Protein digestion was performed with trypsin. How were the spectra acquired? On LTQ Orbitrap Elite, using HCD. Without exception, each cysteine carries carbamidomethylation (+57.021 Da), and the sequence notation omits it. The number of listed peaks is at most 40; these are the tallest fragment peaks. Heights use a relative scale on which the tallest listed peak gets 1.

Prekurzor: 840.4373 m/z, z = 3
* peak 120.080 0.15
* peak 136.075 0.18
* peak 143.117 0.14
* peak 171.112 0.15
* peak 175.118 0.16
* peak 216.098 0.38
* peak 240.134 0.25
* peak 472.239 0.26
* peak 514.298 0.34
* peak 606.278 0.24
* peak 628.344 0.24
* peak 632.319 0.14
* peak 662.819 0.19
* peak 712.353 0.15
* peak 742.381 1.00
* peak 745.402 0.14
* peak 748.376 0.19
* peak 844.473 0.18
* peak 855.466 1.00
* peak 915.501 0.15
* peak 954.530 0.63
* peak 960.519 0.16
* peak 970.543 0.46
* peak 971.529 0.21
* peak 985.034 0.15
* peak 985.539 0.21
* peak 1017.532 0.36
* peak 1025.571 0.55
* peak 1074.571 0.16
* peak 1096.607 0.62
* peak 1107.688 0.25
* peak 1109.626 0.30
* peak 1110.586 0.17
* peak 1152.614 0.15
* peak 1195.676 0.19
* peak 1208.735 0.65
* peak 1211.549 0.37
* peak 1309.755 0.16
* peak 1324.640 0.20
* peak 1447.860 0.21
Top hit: TNYSNPPTHGAAIVAAVLNNPELR 99%
Chemical formula: C110H175N33O35
Calculated monoisotopic mass: 2518.2928 Da
Error: -1.1 ppm
Explained intensity: 62%
Measured neutral mass: 2518.290 Da
Peak labels:
y(6) 742.381
y(7) 855.466
y(8) 954.530
y(10) 1096.607
y(9) 1025.571
y(19)²⁺ 970.543
b(2) 216.098
b(12) 1211.549
y(4) 514.298
y(5) 628.344
b(12)²⁺ 606.278
b(13) 1324.640
y(11) 1195.676
b(13)²⁺ 662.819
imm(Y) 136.075
y(1) 175.118
y(22)²⁺ 1152.614
b(14)²⁺ 712.353
int(VA) 171.112
int(VA-CO) 143.117